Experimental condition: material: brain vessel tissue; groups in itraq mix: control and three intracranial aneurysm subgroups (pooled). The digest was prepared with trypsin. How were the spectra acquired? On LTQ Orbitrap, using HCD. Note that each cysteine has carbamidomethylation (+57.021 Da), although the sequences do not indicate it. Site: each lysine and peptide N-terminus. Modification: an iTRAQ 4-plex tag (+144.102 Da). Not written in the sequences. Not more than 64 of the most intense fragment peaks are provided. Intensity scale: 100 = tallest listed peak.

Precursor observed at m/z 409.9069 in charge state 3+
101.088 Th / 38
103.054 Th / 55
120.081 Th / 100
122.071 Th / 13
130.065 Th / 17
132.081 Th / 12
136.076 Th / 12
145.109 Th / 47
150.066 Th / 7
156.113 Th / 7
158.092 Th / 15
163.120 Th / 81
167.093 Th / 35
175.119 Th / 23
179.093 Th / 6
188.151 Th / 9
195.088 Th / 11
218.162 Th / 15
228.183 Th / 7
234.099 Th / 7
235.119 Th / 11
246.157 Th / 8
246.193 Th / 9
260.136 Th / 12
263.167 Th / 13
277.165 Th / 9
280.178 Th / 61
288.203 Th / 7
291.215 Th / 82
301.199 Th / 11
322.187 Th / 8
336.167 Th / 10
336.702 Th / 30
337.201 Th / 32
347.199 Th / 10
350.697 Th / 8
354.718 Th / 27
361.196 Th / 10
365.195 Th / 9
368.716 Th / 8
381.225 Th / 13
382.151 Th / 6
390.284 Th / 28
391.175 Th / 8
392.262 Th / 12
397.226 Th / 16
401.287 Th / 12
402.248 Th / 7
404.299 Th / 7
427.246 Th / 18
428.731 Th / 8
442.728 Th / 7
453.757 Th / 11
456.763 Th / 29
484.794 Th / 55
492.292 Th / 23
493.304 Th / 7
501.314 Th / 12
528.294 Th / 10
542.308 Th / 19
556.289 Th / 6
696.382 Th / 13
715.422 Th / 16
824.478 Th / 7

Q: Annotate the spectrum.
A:
175.119  y1 +R
288.203  y2 +I
492.292  y4 +GF
696.382  y6 +GF
484.794  y7^2 +K
260.136  b1 +D
368.716  b4^2 +KGF
397.226  b5^2 +G
158.092  y1-NH3
120.081  immonium F
145.109  tag ion

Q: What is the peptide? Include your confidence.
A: DKGFGFIR (99%)

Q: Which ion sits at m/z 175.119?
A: Peak at m/z 175.119, assigned y1: the last residue (R), charge 1+.

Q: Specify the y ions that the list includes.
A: y1, y2, y4, y6 and y7.

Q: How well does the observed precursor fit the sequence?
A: The calculated m/z equals 409.9078; accordingly, the error equals -2.2 ppm.

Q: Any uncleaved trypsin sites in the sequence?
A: 1 found, after K2.